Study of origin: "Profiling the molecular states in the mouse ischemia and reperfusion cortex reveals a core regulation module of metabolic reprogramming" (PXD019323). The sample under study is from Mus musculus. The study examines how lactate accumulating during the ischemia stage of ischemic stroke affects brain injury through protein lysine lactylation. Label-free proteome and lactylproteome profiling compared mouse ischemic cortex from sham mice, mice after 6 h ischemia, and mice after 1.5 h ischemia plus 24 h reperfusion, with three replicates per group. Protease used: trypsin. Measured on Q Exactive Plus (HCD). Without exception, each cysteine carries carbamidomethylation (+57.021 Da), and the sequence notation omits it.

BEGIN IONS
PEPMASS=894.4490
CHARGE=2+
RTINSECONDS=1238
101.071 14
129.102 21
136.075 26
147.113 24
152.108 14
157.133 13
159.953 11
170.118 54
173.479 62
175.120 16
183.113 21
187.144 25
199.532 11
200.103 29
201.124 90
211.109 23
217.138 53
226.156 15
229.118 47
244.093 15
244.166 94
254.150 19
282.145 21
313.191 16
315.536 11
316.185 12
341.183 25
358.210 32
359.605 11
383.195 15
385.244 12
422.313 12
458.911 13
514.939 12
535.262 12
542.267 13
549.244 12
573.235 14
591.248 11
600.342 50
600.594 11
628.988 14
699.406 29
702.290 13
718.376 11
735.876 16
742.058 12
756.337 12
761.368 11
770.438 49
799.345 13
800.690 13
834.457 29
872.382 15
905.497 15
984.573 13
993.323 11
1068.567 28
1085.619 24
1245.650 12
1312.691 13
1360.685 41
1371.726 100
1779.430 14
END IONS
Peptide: EVAQDCTK(+86.04)AVELNPK (90%)
PTMs: hydroxyisobutyrylation on K8 | Molecular formula: C75H126N20O28S | Monoisotopic mass: 1786.8771 Da | Mass error: +3.5 ppm | Intensity explained: 44% | Measured neutral mass: 1786.883 Da | Residues whose order the peaks leave open: E1-V2, A3-Q4, E11-L12
Explained peaks: 244.17 [y2] | 201.12 [a2] | 600.34 [y5] | 770.44 [y7] | 229.12 [b2] | 1360.69 [y11] | 358.21 [y3] | 699.41 [y6] | 341.18 [y3-NH3] | 147.11 [y1] | 1085.62 [y9] | 211.11 [b2-H2O] | 282.15 [b3-H2O] | 129.10 [y1-H2O] | 735.88 [y12-H2O++] | 226.16 [y2-H2O] | 101.07 [imm(Q)] | 984.57 [y8] | 385.24 [internal K(+86.04)AV] | 1245.65 [y10] | 591.25 [internal DCTK(+86.04)]